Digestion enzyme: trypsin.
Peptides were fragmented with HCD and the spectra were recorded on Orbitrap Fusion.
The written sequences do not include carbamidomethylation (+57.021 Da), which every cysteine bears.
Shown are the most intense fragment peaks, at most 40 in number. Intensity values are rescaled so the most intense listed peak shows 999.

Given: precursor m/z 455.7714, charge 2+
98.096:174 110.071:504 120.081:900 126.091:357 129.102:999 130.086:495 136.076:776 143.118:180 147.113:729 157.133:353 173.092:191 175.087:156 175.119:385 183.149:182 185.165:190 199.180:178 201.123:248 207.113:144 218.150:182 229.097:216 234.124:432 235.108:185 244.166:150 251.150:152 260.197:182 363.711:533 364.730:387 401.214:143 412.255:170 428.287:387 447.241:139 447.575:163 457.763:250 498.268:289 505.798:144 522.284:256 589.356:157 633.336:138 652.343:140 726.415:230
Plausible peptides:
- ALHESIIK (prob. 95%)
Calculated monoisotopic mass: 909.5284 Da
Mass error: -0.1 ppm
Intensity explained: 36%
Bond coverage: 4 of 7
Measured neutral mass: 909.528 Da
Order taken from the database: A1-L2, E4-I6
Assigned peaks:
imm. H 110.07
y1-H2O 129.10
y1-NH3 130.09
y1 147.11
a2 157.13
y2 260.20
y6^2 363.71
y5 589.36
b6-H2O 633.34
y6 726.42